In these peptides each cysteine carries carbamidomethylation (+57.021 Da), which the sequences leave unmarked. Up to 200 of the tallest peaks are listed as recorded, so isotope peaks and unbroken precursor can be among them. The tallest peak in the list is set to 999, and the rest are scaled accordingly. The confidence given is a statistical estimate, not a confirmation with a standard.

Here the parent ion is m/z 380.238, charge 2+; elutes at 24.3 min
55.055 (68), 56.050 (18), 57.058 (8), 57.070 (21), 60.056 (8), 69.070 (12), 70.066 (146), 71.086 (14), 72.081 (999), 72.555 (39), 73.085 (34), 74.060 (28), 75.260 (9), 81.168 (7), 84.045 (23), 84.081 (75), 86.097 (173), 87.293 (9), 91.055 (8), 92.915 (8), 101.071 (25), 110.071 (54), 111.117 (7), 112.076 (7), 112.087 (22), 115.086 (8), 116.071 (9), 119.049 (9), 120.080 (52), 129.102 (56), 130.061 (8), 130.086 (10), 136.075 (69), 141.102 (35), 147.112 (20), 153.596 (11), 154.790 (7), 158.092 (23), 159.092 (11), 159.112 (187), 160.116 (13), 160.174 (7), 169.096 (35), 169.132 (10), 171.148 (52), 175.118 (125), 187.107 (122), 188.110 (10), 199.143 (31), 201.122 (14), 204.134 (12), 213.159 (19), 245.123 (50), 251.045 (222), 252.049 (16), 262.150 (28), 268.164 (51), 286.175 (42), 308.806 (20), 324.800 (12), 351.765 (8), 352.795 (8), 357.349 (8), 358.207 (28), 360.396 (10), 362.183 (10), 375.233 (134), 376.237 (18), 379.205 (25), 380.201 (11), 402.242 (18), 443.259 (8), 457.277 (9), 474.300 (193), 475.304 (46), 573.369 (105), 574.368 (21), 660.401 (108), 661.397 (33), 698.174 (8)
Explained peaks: 175.118 (y1), 262.150 (y2), 375.233 (y3), 474.300 (y4), 573.369 (y5), 660.401 (y6), 187.107 (b2), 286.175 (b3), 158.092 (y1-17), 245.123 (y2-17), 358.207 (y3-17), 457.277 (y4-17), 169.096 (b2-18), 268.164 (b3-18), 159.112 (a2), 171.148 (int. VV-28), 199.143 (int. VV), 201.122 (int. LS), 213.159 (int. VL), 72.081 (imm(V)), 86.097 (imm(L/I)), 112.087 (imm(R-17)), 73.085 (imm(V) M+1), 160.116 (a2 M+1), 188.110 (b2 M+1), 376.237 (y3 M+1), 475.304 (y4 M+1), 574.368 (y5 M+1)
Peptide call: VSVVLSR
Estimated probability: 0.99
Also possible: n/a
Matched intensity: 67%; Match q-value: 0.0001; Organism: Nitrospira moscoviensis

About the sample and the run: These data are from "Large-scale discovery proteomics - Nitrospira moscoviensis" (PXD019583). Source organism: Nitrospira moscoviensis. Recorded for this sample: run type: fraction series; strain: M-1; genome: NZ_CP011801.1; material: cells; medium: NOB mineral salts medium with nitrite; setting: membrane bioreactor, steady state; extract: soluble protein fraction, high pH reversed-phase fractionated; fraction: high pH fraction 4. The digest was prepared with trypsin. MS/MS acquired on Q Exactive.